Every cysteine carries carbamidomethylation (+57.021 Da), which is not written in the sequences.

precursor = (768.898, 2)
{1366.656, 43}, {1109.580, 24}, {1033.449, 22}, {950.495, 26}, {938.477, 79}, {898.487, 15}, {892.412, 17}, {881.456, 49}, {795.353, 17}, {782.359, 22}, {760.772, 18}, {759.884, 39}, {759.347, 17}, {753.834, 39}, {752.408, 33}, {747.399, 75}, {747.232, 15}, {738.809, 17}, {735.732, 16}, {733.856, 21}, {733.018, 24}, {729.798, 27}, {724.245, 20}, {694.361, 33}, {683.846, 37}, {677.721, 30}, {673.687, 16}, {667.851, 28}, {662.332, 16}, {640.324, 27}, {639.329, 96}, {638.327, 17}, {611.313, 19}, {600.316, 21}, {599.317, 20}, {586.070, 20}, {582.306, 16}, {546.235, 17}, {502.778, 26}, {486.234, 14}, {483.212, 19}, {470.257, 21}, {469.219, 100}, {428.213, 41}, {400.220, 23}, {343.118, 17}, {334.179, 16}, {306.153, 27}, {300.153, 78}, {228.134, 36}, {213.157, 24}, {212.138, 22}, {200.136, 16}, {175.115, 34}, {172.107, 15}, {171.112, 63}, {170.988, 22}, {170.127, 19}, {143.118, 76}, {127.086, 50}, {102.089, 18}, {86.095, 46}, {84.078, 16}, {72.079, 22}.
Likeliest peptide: AVEGAK(+43.01)GELGIYMR, high, 90%
PTMs: carbamylation on K6 | Chemical formula: C66H109N19O21S | Bonds covered: 9 of 13 | Protein match: NADH dehydrogenase, subunit CD (Ubiquinone) (nuoCD, I3R386) | Residues: 493-506 | Species: Haloferax mediterranei | Stretches of unproven order: A1-V2, G4-A5, Y12-R14
Peak labels: {"469.219": "y3", "582.306": "y4", "639.329": "y5", "752.408": "y6", "881.456": "y7", "938.477": "y8", "1109.580": "y9", "1366.656": "y12", "683.846": "y12^2", "171.112": "b2", "300.153": "b3", "428.213": "b5", "599.317": "b6", "638.327": "b7-H2O", "143.118": "a2", "400.220": "a5", "759.884": "parent-H2O^2", "72.079": "imm V", "86.095": "imm L/I"}

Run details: Species: Haloferax mediterranei ATCC 33500. The proteins were cleaved with trypsin. Acquired with CID fragmentation.